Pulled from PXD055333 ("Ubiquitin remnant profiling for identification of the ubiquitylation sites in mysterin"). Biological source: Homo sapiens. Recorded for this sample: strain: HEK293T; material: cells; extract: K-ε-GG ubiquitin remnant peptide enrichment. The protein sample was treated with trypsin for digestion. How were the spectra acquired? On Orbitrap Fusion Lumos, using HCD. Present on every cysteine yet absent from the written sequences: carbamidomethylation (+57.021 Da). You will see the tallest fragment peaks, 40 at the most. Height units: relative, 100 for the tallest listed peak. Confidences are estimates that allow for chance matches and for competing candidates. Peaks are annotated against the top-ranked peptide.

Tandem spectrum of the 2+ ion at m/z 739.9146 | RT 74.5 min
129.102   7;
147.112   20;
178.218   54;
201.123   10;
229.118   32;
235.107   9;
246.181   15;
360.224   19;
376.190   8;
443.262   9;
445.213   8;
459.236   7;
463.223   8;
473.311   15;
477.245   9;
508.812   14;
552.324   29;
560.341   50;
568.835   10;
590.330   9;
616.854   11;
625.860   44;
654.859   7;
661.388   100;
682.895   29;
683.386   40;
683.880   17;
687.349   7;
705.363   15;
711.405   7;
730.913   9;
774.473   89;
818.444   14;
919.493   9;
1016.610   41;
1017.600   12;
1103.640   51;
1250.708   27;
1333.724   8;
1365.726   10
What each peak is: {"y1-H2O": 129.102, "y1": 147.112, "a2": 201.123, "b2": 229.118, "FS internal": 235.107, "y2": 246.181, "y3": 360.224, "b3": 376.190, "SK(+114.04)L internal": 443.262, "b4-H2O": 445.213, "FSK(+114.04)-H2O internal": 459.236, "b4": 463.223, "y4": 473.311, "FSK(+114.04) internal": 477.245, "y8^2": 508.812, "y9^2": 552.324, "y5": 560.341, "FSK(+114.04)L internal": 590.330, "y10-H2O^2": 616.854, "y10^2": 625.860, "y6": 661.388, "b5-H2O": 687.349, "b5": 705.363, "precursor-H2O^2": 730.913, "y7": 774.473, "b6": 818.444, "b7": 919.493, "y8": 1016.610, "y9": 1103.640, "y10": 1250.708, "y11": 1365.726}
Top candidate: IDFSK(+114.04)LTSLNVK
Certainty: 99%
Modified residues: a diglycine remnant of ubiquitin on K5; Chemical formula: C66H111N17O21; Monoisotopic mass: 1477.8140 Da; Matched intensity: 79%; Bond coverage: 11 of 11; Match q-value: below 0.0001; Observed mass: 1477.815 Da; Order not fixed by the main ion series: none